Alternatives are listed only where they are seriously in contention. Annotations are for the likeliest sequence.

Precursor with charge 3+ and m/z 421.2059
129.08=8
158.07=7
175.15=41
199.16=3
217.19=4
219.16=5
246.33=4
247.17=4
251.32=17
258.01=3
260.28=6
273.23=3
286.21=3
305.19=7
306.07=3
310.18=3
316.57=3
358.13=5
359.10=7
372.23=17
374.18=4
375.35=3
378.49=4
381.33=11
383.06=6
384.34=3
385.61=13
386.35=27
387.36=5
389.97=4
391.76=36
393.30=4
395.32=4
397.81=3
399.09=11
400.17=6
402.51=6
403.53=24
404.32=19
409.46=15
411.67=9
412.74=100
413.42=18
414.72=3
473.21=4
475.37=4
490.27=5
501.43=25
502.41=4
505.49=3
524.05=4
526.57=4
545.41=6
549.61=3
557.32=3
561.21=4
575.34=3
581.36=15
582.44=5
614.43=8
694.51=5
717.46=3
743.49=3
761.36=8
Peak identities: {"501.43": "y4", "251.32": "y4++", "717.46": "y6 +SE", "545.41": "b5", "761.36": "b7 +SE", "381.33": "b7++", "386.35": "y3-H2O", "372.23": "b7-H2O++", "502.41": "y4 isotope"}
Sequences that fit:
- KESAESEPAWK - 95%
Mods: none
Formula: C55H84N14O20
Theoretical neutral mass: 1260.5986 Da
Bond coverage: 2 of 10
From protein: Actin-modulator (A0A8W8M5G4)
Location: 30-40
Protein's organism: Magallana gigas
Order not shown by the fragments: K1-E5, S6-E7, P8-K11

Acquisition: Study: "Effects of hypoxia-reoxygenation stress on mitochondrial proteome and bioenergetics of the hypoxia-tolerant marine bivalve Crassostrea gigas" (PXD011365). The sample was sourced from Magallana gigas. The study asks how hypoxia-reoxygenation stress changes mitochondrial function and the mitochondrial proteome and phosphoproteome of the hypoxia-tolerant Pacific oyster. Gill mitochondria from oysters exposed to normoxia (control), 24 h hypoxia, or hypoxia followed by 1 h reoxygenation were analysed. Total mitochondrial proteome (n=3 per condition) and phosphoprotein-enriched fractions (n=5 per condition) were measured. Proteolytic enzyme: trypsin. The fragments were produced by CID. The fragment scans are low resolution (about ±0.5 m/z).